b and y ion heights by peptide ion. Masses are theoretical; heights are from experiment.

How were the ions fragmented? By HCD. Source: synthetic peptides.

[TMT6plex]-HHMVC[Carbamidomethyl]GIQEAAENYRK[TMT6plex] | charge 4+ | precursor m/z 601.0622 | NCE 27
[252.648, 0.88] b2^2,[318.168, 0.67] b3^2,[348.224, 0.03] y3^2,[367.229, 0.55] b1,[367.702, 0.29] b4^2,
[376.276, 0.36] y1,[405.245, 0.14] y4^2,[447.717, 0.16] b5^2,[469.766, 0.08] y5^2,[476.228, 0.25] b6^2,
[503.274, 0.05] y11^3,[504.288, 0.94] b2,[505.285, 0.33] y6^2,[532.770, 0.07] b7^2,[540.804, 0.43] y7^2,
[556.617, 0.02] y12^3,[596.799, 0.17] b8^2,[605.325, 0.52] y8^2,[635.328, 0.29] b3,[669.354, 1.00] y9^2,
[725.896, 0.17] y10^2,[734.397, 0.19] b4,[754.407, 0.61] y11^2,[809.483, 0.05] y4,[834.422, 0.88] y12^2,
[883.956, 0.31] y13^2,[894.428, 0.04] b5,[938.526, 0.04] y5,[949.477, 0.07] y14^2,[951.449, 0.10] b6,
[1009.563, 0.06] y6,[1080.600, 0.07] y7,[1192.592, 0.03] b8,[1209.642, 0.09] y8,[1337.701, 0.05] y9

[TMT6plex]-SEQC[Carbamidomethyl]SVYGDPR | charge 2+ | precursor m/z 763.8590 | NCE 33
[175.119, 0.05] y1,[272.172, 1.00] y2,[446.245, 0.02] b2,[574.303, 0.02] b3,[734.334, 0.01] b4,
[821.366, 0.02] b5,[920.435, 0.04] b6,[1083.498, 0.02] b7,[1255.546, 0.35] b9

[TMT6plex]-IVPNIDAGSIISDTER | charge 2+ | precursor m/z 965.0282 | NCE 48
[175.119, 0.44] y1,[304.162, 0.06] y2,[343.254, 1.00] b1,[405.209, 0.37] y3,[442.323, 0.30] b2,
[520.236, 0.03] y4,[607.268, 0.03] y5,[653.418, 0.08] b4,[720.352, 0.02] y6,[881.529, 0.02] b6,
[977.490, 0.01] y9,[1048.527, 0.06] y10

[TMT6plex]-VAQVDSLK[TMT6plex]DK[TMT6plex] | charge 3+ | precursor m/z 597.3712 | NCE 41
[329.239, 0.56] b1,[376.276, 1.00] y1,[400.276, 0.38] b2,[424.784, 0.08] y3^2,[481.326, 0.05] y4^2,
[491.303, 0.25] y2,[524.842, 0.53] y5^2,[528.334, 0.48] b3,[582.355, 0.07] y6^2,[627.403, 0.12] b4,
[631.890, 0.09] y7^2,[695.919, 0.08] y8^2,[707.919, 0.16] b9^2,[731.438, 0.28] y9^2,[742.430, 0.48] b5,
[829.462, 0.17] b6,[848.561, 0.09] y3,[942.546, 0.07] b7,[1048.677, 0.05] y5,[1163.704, 0.09] y6,
[1262.772, 0.05] y7,[1461.868, 0.04] y9

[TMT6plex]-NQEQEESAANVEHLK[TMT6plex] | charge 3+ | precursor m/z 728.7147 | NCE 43
[313.713, 0.20] y3^2,[344.213, 0.27] b1,[376.276, 1.00] y1,[378.234, 0.02] y4^2,[427.768, 0.01] y5^2,
[472.272, 0.40] b2,[484.790, 0.01] y6^2,[489.360, 0.82] y2,[601.314, 0.60] b3,[626.419, 0.33] y3,
[728.386, 0.03] y11^2,[729.373, 0.47] b4,[755.461, 0.13] y4,[854.530, 0.03] y5,[858.415, 0.31] b5,
[968.573, 0.03] y6,[987.458, 0.16] b6,[1074.490, 0.11] b7,[1145.527, 0.05] b8,[1216.564, 0.04] b9,
[1330.607, 0.04] b10

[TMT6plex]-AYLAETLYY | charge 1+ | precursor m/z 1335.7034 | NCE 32
[301.207, 0.30] b1,[345.145, 0.02] y2,[464.271, 0.68] b2,[577.355, 0.77] b3,[648.392, 0.67] b4,
[777.434, 0.99] b5,[878.482, 1.00] b6,[991.566, 0.39] b7,[1154.630, 0.18] b8

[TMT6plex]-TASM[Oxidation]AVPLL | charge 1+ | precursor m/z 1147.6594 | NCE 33
[245.186, 0.01] y2,[331.218, 0.12] b1,[342.239, 0.09] y3,[402.255, 0.17] b2,[441.307, 0.01] y4,
[489.287, 0.18] b3,[636.322, 0.28] b4,[707.360, 1.00] b5,[806.428, 0.93] b6,[903.481, 0.03] b7,
[1016.565, 0.07] b8

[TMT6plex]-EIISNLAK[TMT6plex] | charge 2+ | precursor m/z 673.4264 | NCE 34
[359.213, 0.94] b1,[376.276, 0.53] y1,[447.313, 0.36] y2,[472.297, 0.68] b2,[560.397, 0.16] y3,
[585.381, 0.38] b3,[672.413, 0.20] b4,[674.440, 1.00] y4,[761.472, 0.42] y5,[786.456, 0.30] b5,
[874.556, 0.22] y6,[899.540, 0.20] b6,[970.577, 0.17] b7,[987.640, 0.16] y7